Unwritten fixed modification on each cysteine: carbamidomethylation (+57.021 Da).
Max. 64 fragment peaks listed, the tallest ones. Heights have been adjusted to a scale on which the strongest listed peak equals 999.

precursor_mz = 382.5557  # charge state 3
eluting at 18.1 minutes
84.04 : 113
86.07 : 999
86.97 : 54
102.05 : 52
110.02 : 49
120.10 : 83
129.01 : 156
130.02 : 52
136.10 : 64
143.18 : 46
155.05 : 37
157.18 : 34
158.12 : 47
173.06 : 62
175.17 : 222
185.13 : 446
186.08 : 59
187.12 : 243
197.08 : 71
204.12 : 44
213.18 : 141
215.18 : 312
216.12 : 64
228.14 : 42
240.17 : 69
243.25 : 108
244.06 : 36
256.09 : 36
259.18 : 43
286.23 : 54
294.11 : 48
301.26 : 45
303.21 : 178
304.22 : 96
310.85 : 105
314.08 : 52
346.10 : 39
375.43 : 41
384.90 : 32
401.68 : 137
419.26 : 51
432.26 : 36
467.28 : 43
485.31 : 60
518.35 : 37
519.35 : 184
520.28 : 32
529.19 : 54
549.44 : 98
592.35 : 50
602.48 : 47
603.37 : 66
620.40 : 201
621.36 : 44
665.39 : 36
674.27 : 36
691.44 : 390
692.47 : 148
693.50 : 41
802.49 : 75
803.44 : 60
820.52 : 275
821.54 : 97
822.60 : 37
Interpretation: LVLEATSEKR
Probability: 99%
Mods: none
Formula: C49H88N14O17
Precursor error: +0.1 ppm
Intensity explained: 55%
Protein: Transmembrane protein (TGME49_213610, S8F907)
Neutral mass: 1144.645 Da
Residues the ladder does not order: L1-V2
Ion assignments:
86.07: immonium L/I
157.18: y_1-H2O
158.12: y_1-NH3
175.17: y_1
185.13: a_2
213.18: b_2
286.23: y_2-NH3
303.21: y_2
310.85: y_5^2
432.26: y_3
467.28: y_8^2
519.35: y_4
520.28: y_4 13C
620.40: y_5
621.36: y_5 13C
691.44: y_6
692.47: y_6 13C
802.49: y_7-H2O
820.52: y_7
821.54: y_7 13C

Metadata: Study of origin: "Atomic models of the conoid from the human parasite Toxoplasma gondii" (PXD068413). Derived from Toxoplasma gondii. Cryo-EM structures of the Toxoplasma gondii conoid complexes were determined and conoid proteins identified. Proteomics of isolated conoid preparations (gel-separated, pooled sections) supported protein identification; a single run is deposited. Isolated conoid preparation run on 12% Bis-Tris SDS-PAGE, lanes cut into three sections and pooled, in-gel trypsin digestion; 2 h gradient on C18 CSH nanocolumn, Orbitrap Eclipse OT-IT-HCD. The sample was digested using trypsin. Recorded on Orbitrap Eclipse. MS2 resolution: low (0.5 m/z tolerance).